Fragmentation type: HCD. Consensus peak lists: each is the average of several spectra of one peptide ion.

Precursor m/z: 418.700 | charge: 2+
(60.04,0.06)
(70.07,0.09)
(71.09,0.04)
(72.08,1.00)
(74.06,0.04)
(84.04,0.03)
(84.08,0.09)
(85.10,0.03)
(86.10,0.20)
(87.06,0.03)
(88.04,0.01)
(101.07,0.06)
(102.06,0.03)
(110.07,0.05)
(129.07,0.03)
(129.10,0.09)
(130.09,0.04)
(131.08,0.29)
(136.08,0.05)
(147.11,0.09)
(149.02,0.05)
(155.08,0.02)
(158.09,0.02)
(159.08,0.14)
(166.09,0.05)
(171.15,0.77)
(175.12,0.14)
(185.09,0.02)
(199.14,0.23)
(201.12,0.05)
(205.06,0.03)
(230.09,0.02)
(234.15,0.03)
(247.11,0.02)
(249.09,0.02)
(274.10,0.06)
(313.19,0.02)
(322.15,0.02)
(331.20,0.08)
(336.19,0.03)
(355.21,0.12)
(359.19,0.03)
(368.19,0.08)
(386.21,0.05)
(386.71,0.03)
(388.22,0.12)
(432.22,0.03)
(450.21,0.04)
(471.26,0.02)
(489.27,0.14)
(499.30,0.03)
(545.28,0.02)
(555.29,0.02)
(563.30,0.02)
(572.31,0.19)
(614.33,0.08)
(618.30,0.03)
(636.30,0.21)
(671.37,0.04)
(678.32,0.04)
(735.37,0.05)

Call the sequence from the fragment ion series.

Given a precursor m/z of 418.700 and a charge of 2+, the neutral mass equals 835.385 Da.

Start at 19.018 (water plus a proton) and follow the y series from the C-terminus:
y1 175.12: +156.10 = R
y2 322.15: +147.03 = M(+15.99)
y3 450.21: +128.06 = Q
y4 563.30: +113.09 = L/I
y5 678.32: +115.02 = D
Step from the last y ion to MH+: 158.07 = tentatively A + S, or G + T, order unknown

The b-ion series, read from the N-terminus, with a start of 1.007 (one proton):
b2 159.08: +158.07 = tentatively A + S, or G + T, order unknown
b3 274.10: +115.02 = D

Putting the steps together: (158.07 Da)DLQM(ox)R. This is not a full sequence. Any L could be I.

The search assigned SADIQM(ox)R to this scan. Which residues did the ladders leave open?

SA accounts for the 158.07 gap (calc. 158.069).
Calculated mass 835.386 Da; observed 835.385 Da.

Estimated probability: 99%
Annotated peaks:
175.12 → y1
322.15 → y2
450.21 → y3
563.30 → y4
678.32 → y5
159.08 → b2
274.10 → b3
158.09 → y1-NH3
386.21 → y3-CH4SO
499.30 → y4-CH4SO
545.28 → y4-H2O
614.33 → y5-CH4SO
60.04 → a1
131.08 → a2
386.71 → prec-CH4SO 2+
84.04 → Q-NH3 immonium
86.10 → L/I immonium
88.04 → D immonium
101.07 → Q immonium